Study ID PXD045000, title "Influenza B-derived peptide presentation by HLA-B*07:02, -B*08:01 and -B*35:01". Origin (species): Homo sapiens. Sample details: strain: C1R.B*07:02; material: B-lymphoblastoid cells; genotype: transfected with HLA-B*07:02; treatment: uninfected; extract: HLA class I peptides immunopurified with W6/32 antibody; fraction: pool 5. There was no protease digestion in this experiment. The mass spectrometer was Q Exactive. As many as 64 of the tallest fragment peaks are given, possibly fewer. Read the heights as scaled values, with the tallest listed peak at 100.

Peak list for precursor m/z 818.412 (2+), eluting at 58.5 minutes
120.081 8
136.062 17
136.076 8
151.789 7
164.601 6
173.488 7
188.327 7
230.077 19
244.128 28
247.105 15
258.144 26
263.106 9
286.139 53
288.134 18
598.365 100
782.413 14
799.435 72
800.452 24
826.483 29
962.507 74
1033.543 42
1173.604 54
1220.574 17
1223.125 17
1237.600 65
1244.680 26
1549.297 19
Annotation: 247.105 -> y2 +NN | 799.435 -> y7 | 962.507 -> y8 +Y | 1033.543 -> y9 +A | 1237.600 -> y11 +GM(ox) | 286.139 -> b3 +DGI | 230.077 -> y2-NH3 | 782.413 -> y7-NH3 | 1173.604 -> y11-CH4SO | 1220.574 -> y11-NH3 | 258.144 -> a3 | 136.076 -> imm(Y)
Best match: DGILGM(ox)AYPRISVNN - 90%
Elemental formula: C70H114N20O23S
Calculated monoisotopic mass: 1634.8086 Da
Cleavages seen: 6 of 14
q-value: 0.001
Protein: Cathepsin D (CTSD, P07339)
Location: 196-210
Protein's organism: Homo sapiens
Observed mass: 1634.809 Da
Order taken from the database: D1-I3, G5-M6, P9-V13